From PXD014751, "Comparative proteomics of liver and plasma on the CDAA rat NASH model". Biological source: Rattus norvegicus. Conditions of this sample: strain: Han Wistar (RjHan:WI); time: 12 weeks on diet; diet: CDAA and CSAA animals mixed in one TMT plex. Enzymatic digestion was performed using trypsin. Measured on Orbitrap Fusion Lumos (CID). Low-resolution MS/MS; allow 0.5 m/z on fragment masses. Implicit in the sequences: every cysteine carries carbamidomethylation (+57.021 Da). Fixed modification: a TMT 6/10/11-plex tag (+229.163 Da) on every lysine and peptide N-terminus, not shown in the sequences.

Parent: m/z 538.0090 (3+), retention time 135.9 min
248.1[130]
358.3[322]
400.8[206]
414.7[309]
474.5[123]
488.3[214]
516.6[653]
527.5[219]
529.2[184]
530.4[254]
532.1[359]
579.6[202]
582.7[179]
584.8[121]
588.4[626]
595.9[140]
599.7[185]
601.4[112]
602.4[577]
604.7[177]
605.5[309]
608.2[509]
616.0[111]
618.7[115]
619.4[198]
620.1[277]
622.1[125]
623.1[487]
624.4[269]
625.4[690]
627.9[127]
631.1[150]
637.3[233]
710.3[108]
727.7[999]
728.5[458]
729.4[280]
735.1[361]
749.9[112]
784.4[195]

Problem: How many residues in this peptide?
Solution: It has 9 residues.

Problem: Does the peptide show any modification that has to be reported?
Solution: No.

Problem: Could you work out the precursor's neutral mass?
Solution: 1611.005 Da, found by subtracting 1.00728 from the m/z and multiplying the difference by 3.

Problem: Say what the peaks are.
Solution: 637.3 y4+ | 784.4 y5+ +F | 414.7 b4++ | 488.3 b5++ +F | 516.6 b6++ +G | 358.3 y1-H2O+ or b3++ | 532.1 p-H2O+++

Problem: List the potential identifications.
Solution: KGAIFGGFK
How sure: 95%

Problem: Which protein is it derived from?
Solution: Alcohol dehydrogenase 1 (Adh1, P06757), residues 317 to 325; number of other genes with the same peptide: 2.